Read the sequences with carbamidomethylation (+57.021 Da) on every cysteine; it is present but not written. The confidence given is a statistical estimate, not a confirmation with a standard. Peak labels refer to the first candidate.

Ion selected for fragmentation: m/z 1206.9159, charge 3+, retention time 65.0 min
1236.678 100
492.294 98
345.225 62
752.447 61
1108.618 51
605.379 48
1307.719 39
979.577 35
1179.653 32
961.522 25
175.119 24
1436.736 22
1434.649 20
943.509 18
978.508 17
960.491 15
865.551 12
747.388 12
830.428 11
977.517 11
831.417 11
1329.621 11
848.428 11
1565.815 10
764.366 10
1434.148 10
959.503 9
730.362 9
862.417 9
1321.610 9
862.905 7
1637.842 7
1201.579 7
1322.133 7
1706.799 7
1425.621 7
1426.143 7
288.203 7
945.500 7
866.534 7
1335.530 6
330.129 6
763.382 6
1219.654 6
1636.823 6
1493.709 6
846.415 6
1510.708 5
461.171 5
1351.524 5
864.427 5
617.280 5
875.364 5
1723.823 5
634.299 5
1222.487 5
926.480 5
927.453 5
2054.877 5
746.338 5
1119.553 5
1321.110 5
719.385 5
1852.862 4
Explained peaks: {"y1": 175.119, "y2": 288.203, "y3": 345.225, "y4": 492.294, "y5": 605.379, "y6": 752.447, "y8": 979.577, "y9": 1108.618, "y10": 1179.653, "y11": 1236.678, "y12": 1307.719, "y13": 1436.736, "y14": 1565.815, "y15": 1636.823, "y25^2": 1329.621, "b6": 634.299, "b7": 747.388, "b8": 848.428, "b9": 961.522, "b15": 1493.709, "y11-17": 1219.654, "y25-17^2": 1321.110, "b6-17": 617.280, "b7-17": 730.362, "b8-18": 830.428, "b8-17": 831.417, "b9-18": 943.509, "int(AEE)": 330.129, "y25-17^2 13C": 1321.610}
What it could be:
1. FMLNGALTIGTMDGANVEM[Oxidation]AEEAGAENLFIFGLR, probability 0.75
2. FMLNGALTIGTM[Oxidation]DGANVEMAEEAGAENLFIFGLR, probability 0.25
Organism: Homo sapiens
Measured neutral mass: 3617.726 Da

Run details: The sample was obtained from Homo sapiens. Enzyme: trypsin. Fragmentation | HCD.